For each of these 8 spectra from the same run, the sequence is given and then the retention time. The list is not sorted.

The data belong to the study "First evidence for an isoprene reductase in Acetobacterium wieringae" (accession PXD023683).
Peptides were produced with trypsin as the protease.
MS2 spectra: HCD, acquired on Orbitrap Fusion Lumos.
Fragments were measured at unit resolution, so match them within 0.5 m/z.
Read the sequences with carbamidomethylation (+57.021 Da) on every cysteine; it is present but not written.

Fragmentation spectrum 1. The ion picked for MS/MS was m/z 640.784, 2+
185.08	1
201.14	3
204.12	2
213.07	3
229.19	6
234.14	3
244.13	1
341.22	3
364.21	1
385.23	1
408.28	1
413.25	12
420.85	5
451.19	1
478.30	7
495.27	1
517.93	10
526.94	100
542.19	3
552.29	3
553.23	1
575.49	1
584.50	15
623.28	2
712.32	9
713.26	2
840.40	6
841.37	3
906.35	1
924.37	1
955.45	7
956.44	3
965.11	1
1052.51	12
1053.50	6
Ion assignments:
201.14,a2
204.12,y2
229.19,b2
364.21,y3
413.25,a4
420.85,y7 2+
451.19,y4
478.30,y8 2+
517.93,y9-H2O 2+
526.94,y9 2+
584.50,y10 2+
712.32,y6
713.26,y6 M+1
840.40,y7
841.37,y7 M+1
955.45,y8
956.44,y8 M+1
1052.51,y9
1053.50,y9 M+1
Potential peptides:
- IDPDKCTSCGK [firm]
Recorded at 20.4 min

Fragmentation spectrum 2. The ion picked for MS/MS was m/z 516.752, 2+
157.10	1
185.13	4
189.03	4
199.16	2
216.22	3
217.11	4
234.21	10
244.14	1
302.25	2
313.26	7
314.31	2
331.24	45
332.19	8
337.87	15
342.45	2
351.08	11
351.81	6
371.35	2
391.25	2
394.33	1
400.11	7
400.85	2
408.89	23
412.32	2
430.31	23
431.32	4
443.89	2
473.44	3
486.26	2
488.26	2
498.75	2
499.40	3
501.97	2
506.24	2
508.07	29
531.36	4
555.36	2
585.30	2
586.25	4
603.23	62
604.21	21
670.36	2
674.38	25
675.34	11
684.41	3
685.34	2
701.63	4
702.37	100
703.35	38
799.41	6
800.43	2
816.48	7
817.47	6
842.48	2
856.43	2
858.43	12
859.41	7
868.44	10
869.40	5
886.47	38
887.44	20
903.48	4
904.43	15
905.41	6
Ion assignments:
199.16,b2-H2O
216.22,y2-H2O
217.11,b2
234.21,y2
313.26,y3-H2O
331.24,y3
332.19,b3
408.89,y7 2+
412.32,y4-H2O
430.31,y4
431.32,y4 M+1
473.44,y8 2+
488.26,b4
508.07,precursor-H2O 2+
585.30,b5-H2O
586.25,b5-NH3
603.23,b5
604.21,b5 M+1
674.38,a6
702.37,b6
703.35,b6 M+1
816.48,y7
858.43,a8
868.44,b8-H2O
886.47,b8
887.44,b8 M+1
Potential peptides:
- SEDRDVPSK [firm]
Recorded at 19.6 min

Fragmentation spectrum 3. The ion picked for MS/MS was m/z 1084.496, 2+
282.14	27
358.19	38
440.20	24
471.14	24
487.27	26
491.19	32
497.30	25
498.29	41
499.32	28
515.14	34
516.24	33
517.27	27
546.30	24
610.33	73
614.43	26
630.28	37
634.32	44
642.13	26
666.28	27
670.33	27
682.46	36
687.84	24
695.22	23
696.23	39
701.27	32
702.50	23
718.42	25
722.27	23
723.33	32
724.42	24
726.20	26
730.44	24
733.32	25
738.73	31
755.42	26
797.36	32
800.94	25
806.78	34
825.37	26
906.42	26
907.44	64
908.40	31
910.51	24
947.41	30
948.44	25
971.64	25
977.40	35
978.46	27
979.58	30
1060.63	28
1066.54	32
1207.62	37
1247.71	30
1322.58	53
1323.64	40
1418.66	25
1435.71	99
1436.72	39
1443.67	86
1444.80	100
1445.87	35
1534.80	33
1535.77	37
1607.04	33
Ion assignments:
491.19,y4
546.30,b5-NH3
634.32,b6
718.42,y6
733.32,b7
947.41,y8
1060.63,y9
1207.62,y10
1322.58,y11
1323.64,y11 M+1
1418.66,y12-NH3
1435.71,y12
1436.72,y12 M+1
1534.80,y13
1535.77,y13 M+1
Potential peptides:
- TDMSQAVLDFLNDQVDKND [firm]
Recorded at 43.9 min

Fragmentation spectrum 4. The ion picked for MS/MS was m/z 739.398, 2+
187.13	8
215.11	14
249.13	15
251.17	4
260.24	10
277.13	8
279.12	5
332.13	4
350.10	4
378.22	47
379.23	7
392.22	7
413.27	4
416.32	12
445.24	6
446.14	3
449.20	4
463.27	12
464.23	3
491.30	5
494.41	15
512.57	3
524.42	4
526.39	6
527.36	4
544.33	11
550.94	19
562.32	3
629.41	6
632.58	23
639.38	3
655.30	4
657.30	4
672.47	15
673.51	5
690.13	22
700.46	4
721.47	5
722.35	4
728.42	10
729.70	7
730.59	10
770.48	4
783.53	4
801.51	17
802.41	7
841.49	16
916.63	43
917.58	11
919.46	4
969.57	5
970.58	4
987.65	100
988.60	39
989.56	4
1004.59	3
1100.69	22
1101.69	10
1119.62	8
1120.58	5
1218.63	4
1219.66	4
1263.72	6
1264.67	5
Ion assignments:
187.13,a2
215.11,b2
260.24,y2
378.22,b3
379.23,b3 M+1
416.32,y4
463.27,a4
491.30,b4
494.41,y9 2+
526.39,y5-H2O
544.33,b5-H2O or y5
550.94,y10 2+
562.32,b5
632.58,y11 2+
672.47,y6
673.51,y6 M+1
690.13,y12 2+
730.59,precursor-H2O 2+
783.53,y7-H2O
801.51,y7
802.41,y7 M+1
916.63,y8
917.58,y8 M+1
969.57,y9-H2O
987.65,y9
988.60,y9 M+1
1100.69,y10
1101.69,y10 M+1
1119.62,b10
1120.58,b10 M+1
1218.63,b11
1219.66,b11 M+1
1263.72,y11
1264.67,y11 M+1
Potential peptides:
- VDYIADEKQGVIK [firm]
Recorded at 28.1 min

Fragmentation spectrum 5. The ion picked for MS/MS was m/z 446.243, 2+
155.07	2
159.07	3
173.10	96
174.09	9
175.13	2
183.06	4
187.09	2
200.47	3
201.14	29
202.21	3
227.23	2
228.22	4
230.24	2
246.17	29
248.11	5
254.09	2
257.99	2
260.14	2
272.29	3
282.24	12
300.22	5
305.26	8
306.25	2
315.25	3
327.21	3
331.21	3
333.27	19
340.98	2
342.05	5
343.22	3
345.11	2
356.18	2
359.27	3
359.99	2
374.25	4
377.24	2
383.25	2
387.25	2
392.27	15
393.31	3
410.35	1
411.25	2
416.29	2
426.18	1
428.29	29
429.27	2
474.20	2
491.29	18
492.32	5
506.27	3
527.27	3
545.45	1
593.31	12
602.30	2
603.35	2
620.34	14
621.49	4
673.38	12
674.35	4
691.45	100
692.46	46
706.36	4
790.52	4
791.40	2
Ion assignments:
173.10,a2
183.06,b2-H2O
201.14,b2
246.17,y5 2+
248.11,y2
254.09,b3-H2O
272.29,b3
305.26,y3
374.25,y4-H2O
392.27,y4
393.31,y4 M+1
491.29,y5
492.32,y5 M+1
602.30,y6-H2O
620.34,y6
621.49,y6 M+1
673.38,y7-H2O
691.45,y7
692.46,y7 M+1
790.52,y8
791.40,y8 M+1
Potential peptides:
- TVAEVSGTK [firm]
Recorded at 21.8 min

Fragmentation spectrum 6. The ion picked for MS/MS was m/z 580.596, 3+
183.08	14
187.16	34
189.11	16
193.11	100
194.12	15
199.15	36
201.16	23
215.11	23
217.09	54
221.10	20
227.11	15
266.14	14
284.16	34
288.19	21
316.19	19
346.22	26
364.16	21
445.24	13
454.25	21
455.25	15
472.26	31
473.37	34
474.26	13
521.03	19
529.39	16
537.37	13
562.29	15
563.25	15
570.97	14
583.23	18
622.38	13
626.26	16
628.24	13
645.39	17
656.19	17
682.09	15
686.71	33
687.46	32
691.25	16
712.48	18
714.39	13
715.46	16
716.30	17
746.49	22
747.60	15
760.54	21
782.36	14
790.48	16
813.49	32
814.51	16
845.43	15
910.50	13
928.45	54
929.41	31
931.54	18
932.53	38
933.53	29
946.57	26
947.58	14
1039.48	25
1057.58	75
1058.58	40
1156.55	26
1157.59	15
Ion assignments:
193.11,a2
221.10,b2
284.16,y2
454.25,y4
529.39,y9 2+
583.23,y5
686.71,y12 2+
712.48,y6
760.54,y13 2+
813.49,y7
814.51,y7 M+1
928.45,y8
929.41,y8 M+1
1039.48,y9-H2O
1057.58,y9
1058.58,y9 M+1
1156.55,y10
1157.59,y10 M+1
Potential peptides:
- GYFSEVEDTEEAVHK [firm]
Recorded at 31.2 min

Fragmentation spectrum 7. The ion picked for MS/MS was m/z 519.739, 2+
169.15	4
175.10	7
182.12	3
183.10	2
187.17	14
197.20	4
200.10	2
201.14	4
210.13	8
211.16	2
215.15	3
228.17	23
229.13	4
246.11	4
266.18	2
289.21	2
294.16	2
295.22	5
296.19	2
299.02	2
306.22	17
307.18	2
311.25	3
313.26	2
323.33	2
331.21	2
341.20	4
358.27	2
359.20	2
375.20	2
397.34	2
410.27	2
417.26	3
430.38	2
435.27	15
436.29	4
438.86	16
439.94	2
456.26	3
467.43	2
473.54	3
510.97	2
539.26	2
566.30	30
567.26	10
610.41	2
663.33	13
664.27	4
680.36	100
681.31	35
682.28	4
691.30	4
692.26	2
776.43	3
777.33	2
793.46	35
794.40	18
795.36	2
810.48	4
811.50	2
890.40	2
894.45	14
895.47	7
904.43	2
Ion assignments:
175.10,y1
228.17,b3-H2O
246.11,b3
289.21,y2-NH3
306.22,y2
331.21,a4
341.20,b4-H2O
359.20,b4
397.34,y6 2+
417.26,y3-H2O
435.27,y3
436.29,y3 M+1
438.86,y7-H2O 2+
456.26,b5-NH3
566.30,y4
567.26,y4 M+1
663.33,y5-NH3
664.27,y5-NH3 M+1
680.36,y5
681.31,y5 M+1
776.43,y6-NH3
777.33,y6-NH3 M+1
793.46,y6
794.40,y6 M+1
894.45,y7
895.47,y7 M+1
Potential peptides:
- GSTLNMEMR [firm]
Recorded at 28.4 min

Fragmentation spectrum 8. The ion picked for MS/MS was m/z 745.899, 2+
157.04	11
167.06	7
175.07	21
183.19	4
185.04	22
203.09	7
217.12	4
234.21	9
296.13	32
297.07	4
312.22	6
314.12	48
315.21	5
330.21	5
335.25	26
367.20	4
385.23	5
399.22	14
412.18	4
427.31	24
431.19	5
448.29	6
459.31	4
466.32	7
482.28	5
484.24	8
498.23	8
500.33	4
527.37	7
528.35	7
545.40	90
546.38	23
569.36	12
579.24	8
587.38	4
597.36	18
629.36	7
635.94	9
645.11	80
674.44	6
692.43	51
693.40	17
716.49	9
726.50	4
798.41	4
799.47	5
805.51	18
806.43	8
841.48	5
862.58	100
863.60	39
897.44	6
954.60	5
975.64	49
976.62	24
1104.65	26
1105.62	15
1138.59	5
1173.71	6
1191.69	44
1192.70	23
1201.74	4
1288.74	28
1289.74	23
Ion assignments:
175.07,a2
185.04,b2-H2O
203.09,b2
217.12,y2-NH3
234.21,y2
335.25,y3
431.19,y4-NH3
448.29,y4
498.23,b5-H2O
527.37,y5-H2O
528.35,y5-NH3
545.40,y5
546.38,y5 M+1
587.38,y11-H2O 2+
629.36,b6
635.94,y12-H2O 2+
645.11,y12 2+
674.44,y6-H2O
692.43,y6
693.40,y6 M+1
799.47,b8
805.51,y7
806.43,y7 M+1
862.58,y8
863.60,y8 M+1
975.64,y9
976.62,y9 M+1
1104.65,y10
1105.62,y10 M+1
1138.59,b11-H2O
1173.71,y11-H2O
1191.69,y11
1192.70,y11 M+1
1288.74,y12
1289.74,y12 M+1
Potential peptides:
- AMPSELGLFPITSK [firm]
Recorded at 39.2 min